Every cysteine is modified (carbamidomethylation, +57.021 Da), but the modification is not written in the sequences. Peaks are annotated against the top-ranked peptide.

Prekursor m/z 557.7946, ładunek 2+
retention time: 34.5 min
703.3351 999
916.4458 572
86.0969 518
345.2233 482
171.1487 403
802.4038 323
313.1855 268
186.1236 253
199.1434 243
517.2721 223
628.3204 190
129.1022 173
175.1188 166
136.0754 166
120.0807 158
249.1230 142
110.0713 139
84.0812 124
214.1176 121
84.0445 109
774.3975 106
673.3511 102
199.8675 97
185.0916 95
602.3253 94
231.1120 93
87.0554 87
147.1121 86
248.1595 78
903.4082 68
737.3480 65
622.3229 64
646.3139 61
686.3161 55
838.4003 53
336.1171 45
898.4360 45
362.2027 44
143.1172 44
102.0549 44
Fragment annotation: 703.3351: y7 | 916.4458: y9 | 86.0969: imm L/I | 345.2233: y3 | 171.1487: a2 | 802.4038: y8 | 313.1855: b3 | 186.1236: int. VN-CO | 199.1434: b2 | 517.2721: y5 | 175.1188: y1 | 214.1176: int. VN | 84.0445: imm E-H2O | 87.0554: imm N | 646.3139: y6 | 898.4360: y9-H2O | 102.0549: imm E
Proposed sequence: VVNVGEGN(deam)GLR 98%
Calculated monoisotopic mass: 1113.5778 Da
Error: -2.9 ppm
Share of listed intensity explained: 68%
Cleavages seen: 7 of 10
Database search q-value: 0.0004
Precursor neutral mass: 1113.575 Da

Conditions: Sampled organism(s): Schistosoma mansoni. Sample details: material: esophageal fragment of adult worm; time: adult, 45 days after mouse infection. The proteins had been digested by trypsin. What were the spectra measured on? Q Exactive HF.